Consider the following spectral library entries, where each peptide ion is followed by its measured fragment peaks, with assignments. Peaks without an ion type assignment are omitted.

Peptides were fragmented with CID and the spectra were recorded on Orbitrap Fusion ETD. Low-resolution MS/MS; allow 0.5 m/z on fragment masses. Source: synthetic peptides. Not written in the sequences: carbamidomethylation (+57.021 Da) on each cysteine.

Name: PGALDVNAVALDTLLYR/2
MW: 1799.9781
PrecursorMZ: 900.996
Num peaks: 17
454.3 31 b5
665.4 46 y5
721.3 27 b8-17
780.5 40 y6
837.4 34 b9
891.7 83 prec-18^2
964.5 100 y8
965.5 32 y8 13C
1021.7 29 b11
1063.6 66 y9
1134.7 52 y10
1135.7 28 y10 13C
1136.7 33 b12
1248.6 77 y11
1249.8 33 y11 13C
1347.8 58 y12
1462.8 31 y13
Est. probability: 0.99